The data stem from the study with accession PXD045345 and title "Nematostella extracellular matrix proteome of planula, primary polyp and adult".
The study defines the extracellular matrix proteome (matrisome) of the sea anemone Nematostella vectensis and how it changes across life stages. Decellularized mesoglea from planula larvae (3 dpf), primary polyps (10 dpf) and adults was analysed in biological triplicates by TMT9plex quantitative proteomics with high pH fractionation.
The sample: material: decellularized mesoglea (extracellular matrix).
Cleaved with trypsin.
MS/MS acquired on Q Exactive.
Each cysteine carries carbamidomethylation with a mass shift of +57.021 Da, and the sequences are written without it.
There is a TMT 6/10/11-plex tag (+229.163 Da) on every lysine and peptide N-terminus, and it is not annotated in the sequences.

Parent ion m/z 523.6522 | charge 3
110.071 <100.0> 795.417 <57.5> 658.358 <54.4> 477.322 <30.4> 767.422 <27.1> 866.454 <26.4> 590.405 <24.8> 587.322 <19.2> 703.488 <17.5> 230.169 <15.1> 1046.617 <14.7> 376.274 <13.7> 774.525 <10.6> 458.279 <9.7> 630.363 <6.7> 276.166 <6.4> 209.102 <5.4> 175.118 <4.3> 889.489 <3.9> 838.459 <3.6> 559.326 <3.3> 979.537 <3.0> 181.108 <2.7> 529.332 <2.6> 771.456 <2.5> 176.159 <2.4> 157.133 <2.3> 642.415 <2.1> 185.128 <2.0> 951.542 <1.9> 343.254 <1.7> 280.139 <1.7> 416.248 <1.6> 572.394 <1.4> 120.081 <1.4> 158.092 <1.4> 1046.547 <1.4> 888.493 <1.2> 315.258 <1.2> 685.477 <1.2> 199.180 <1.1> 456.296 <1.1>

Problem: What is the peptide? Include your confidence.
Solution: LDEAHALLTK
Chance of being right: 0.99
Alternatives: none in contention

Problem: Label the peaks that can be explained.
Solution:
| m/z | ion |
|---|---|
| 376.274 | y1 |
| 477.322 | y2 |
| 590.405 | y3 |
| 703.488 | y4 |
| 774.525 | y5 |
| 456.296 | y6++ |
| 343.254 | b1 |
| 458.279 | b2 |
| 587.322 | b3 |
| 658.358 | b4 |
| 795.417 | b5 |
| 866.454 | b6 |
| 979.537 | b7 |
| 572.394 | y3-H2O |
| 685.477 | y4-H2O |
| 315.258 | a1 |
| 559.326 | a3 |
| 630.363 | a4 |
| 767.422 | a5 |
| 838.459 | a6 |
| 951.542 | a7 |
| 157.133 | internal AL-CO |
| 181.108 | internal AH-CO |
| 185.128 | internal AL |
| 209.102 | internal AH |
| 280.139 | internal AHA |
| 110.071 | imm(H) |
| 230.169 | cleaved tag |

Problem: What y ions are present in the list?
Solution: y1, y2, y3, y4, y5 and y6.